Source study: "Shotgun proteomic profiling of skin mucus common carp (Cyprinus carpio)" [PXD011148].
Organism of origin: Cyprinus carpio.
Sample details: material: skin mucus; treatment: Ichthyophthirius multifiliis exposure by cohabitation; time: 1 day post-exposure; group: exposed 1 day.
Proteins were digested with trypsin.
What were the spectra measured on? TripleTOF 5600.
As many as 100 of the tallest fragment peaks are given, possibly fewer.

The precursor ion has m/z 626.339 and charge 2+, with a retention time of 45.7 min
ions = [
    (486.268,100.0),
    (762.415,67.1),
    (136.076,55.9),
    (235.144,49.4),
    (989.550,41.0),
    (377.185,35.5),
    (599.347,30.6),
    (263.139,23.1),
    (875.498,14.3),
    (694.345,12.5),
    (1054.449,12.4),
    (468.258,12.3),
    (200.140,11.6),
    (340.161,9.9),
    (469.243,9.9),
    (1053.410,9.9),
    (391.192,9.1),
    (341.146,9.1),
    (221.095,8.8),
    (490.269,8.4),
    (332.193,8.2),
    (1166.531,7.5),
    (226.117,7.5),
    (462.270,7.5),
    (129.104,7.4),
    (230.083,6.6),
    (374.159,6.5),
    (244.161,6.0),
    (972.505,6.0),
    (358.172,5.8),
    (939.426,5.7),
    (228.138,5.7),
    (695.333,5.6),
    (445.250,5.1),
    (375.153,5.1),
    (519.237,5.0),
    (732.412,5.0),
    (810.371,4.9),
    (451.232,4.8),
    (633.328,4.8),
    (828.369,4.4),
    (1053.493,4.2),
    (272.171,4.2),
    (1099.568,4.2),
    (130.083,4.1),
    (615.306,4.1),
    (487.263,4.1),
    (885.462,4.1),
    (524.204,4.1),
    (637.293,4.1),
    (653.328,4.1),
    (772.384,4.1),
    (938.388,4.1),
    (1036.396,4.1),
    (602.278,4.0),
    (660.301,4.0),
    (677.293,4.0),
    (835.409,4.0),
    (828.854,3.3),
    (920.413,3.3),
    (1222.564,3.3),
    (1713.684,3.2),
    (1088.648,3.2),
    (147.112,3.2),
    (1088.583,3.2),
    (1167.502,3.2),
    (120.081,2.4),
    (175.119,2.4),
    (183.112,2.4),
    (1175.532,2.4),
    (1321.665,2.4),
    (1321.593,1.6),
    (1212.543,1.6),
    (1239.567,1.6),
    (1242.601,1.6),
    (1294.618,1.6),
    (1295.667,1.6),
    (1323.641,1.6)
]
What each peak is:
- 486.268: y5+
- 762.415: y7+
- 136.076: imm. Y
- 235.144: a2+
- 989.550: y9+
- 377.185: b3+
- 599.347: y6+
- 263.139: b2+
- 875.498: y8+
- 340.161: internal PGAN
- 469.243: y5-NH3+
- 490.269: b4+
- 332.193: y3+
- 226.117: internal PGA
- 462.270: a4+
- 129.104: y1-H2O+
- 972.505: y9-NH3+
- 653.328: b5+
- 147.112: y1+
Interpretation: YVNIYLPGANK 0.99
Elemental formula: C59H90N14O16 | Calculated monoisotopic mass: 1250.6659 Da | Measured neutral mass: 1250.663 Da | Order not fixed by the main ion series: Y1-V2, P7-G8, A9-N10